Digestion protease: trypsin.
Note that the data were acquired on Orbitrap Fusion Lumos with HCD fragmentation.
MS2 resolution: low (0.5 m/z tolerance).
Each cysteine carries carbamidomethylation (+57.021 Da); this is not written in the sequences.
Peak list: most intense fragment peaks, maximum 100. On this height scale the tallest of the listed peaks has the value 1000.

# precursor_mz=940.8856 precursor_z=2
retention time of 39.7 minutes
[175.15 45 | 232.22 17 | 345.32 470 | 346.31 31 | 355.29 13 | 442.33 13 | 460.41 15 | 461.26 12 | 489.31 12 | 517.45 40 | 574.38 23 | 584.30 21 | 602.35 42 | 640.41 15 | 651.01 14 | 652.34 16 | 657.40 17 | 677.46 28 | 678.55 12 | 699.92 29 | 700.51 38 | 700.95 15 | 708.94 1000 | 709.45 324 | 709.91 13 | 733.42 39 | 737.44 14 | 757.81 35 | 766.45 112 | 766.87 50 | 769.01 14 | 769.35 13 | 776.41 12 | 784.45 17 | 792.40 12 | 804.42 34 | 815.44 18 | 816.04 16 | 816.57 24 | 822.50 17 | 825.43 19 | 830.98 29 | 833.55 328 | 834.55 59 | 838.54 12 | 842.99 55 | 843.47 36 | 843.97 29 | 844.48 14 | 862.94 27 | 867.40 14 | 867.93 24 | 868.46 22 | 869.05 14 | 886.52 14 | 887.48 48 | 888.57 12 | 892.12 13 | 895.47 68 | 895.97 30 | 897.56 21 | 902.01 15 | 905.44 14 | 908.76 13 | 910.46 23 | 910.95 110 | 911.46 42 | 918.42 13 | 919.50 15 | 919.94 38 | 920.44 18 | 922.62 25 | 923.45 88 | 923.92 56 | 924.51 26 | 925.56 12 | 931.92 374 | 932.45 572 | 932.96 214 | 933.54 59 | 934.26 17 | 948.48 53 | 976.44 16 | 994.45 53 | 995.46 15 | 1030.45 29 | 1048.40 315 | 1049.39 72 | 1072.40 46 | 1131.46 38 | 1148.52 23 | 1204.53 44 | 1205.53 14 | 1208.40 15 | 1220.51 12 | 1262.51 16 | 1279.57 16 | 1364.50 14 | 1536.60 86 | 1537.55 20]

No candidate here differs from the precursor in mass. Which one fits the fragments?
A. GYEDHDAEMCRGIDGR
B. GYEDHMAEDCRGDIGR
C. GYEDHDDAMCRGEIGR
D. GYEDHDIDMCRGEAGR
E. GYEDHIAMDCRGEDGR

Option B.

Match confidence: 0.99
Assigned peaks: 175.15 is y1, 345.32 is y3, 517.45 is y5, 574.38 is a5, 584.30 is b5-18, 602.35 is b5, 708.94 is y12^2+, 733.42 is b6, 766.45 is y13^2+, 804.42 is b7, 830.98 is y14^2+, 833.55 is y7, 834.55 is y7 M+1, 931.92 is parent-18^2+, 948.48 is y8, 1030.45 is b9-18, 1048.40 is b9, 1049.39 is b9 M+1, 1131.46 is y10-17, 1148.52 is y10, 1536.60 is b13, 1537.55 is b13 M+1